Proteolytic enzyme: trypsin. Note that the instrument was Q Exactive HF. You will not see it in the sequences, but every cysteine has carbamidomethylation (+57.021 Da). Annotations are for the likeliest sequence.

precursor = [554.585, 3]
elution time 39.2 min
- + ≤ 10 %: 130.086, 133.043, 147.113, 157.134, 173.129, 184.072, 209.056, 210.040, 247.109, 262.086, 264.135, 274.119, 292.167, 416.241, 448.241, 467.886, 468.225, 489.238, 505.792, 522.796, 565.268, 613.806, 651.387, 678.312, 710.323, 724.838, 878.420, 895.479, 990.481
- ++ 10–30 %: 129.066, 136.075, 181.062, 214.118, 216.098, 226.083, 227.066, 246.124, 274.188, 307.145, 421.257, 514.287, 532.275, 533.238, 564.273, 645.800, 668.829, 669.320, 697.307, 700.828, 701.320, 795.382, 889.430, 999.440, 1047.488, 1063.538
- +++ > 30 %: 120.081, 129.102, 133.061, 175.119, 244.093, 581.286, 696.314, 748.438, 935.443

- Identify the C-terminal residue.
  Arginine, symbol R.

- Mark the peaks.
  175.119 -> y1, 274.188 -> y2, 421.257 -> y3, 581.286 -> y4, 696.314 -> y5, 795.382 -> y6, 999.440 -> y8, 564.273 -> y9^2, 645.800 -> y10^2, 244.093 -> b2, 878.420 -> y7-CH4SO, 935.443 -> y8-CH4SO, 1063.538 -> y9-CH4SO, 532.275 -> y9-CH4SO^2, 613.806 -> y10-CH4SO^2, 700.828 -> y11-H2O^2, 701.320 -> y11-NH3^2, 226.083 -> b2-H2O, 227.066 -> b2-NH3, 216.098 -> a2, 120.081 -> imm F, 133.043 -> imm C(cam), 136.075 -> imm Y

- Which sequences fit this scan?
  DQQYKGM[+15.9949]VDCFVR [99%]

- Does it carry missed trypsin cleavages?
  1, on the C-terminal side of K5.